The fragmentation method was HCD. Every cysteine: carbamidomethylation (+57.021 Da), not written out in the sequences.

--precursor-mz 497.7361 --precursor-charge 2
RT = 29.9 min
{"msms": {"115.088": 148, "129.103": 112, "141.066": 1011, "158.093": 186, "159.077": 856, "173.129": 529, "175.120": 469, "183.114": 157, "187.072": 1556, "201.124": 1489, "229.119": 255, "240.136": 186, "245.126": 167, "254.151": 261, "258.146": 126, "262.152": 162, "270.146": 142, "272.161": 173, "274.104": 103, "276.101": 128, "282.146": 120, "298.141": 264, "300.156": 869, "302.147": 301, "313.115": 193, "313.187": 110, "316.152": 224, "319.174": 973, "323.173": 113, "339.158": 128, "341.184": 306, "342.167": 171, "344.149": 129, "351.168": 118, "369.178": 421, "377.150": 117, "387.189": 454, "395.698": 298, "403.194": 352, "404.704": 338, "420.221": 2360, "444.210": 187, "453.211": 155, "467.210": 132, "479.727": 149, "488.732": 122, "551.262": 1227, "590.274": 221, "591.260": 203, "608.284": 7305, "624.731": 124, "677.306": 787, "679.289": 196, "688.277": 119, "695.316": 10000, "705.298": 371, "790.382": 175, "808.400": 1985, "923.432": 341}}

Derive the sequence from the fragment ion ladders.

A precursor at m/z 497.7361 with charge 2+ means a neutral mass of 993.458 Da.

Beginning at water plus a proton (19.018), read the y ions from the C-terminus:
y1 175.120: +156.102 = R
y2 262.152: +87.032 = S
y3 319.174: +57.022 = G
y4 420.221: +101.047 = T
y5 551.262: +131.041 = M
y6 608.284: +57.022 = G
y7 695.316: +87.032 = S
y8 808.400: +113.084 = L/I
y9 923.432: +115.032 = D
What is left from the last y ion to MH+: 71.03 = A

b series from the N-terminal end, starting value H+ (1.007):
b? 187.072: +186.065 = maybe W, or A + D, or E + G; order not shown
b? 300.156: +113.084 = L/I
b? 387.189: +87.033 = S
b? 444.210: +57.021 = G

ADLSGMTGSR, calculated mass 993.455 Da, is the peptide that was matched. The masses do not tell L from I, so that choice is not read from the ladders.

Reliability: confident
Fragment annotation: 695.316 [y7] | 608.284 [y6] | 420.221 [y4] | 808.400 [y8] | 187.072 [b2] | 201.124 [LS internal] | 551.262 [y5] | 319.174 [y3] | 300.156 [b3] | 159.077 [a2] | 677.306 [y7-H2O] | 173.129 [LS-CO internal] | 175.120 [y1] | 387.189 [b4] | 369.178 [b4-H2O] | 403.194 [y4-NH3] | 923.432 [y9] | 404.704 [y8++] | 302.147 [y3-NH3] | 395.698 [y8-H2O++] | 298.141 [DLS-H2O internal] | 229.119 [DL internal] | 316.152 [DLS internal] | 590.274 [y6-H2O] | 591.260 [y6-NH3] | 444.210 [b5] | 158.093 [y1-NH3] | 240.136 [LSG-H2O internal] | 272.161 [a3] | 245.126 [y2-NH3] | 262.152 [y2] | 183.114 [LS-H2O internal] | 453.211 [y9-H2O++] | 276.101 [SGM internal] | 339.158 [y7-H2O++] | 258.146 [LSG internal] | 488.732 [prec-H2O++] | 282.146 [b3-H2O] | 377.150 [SGMT internal]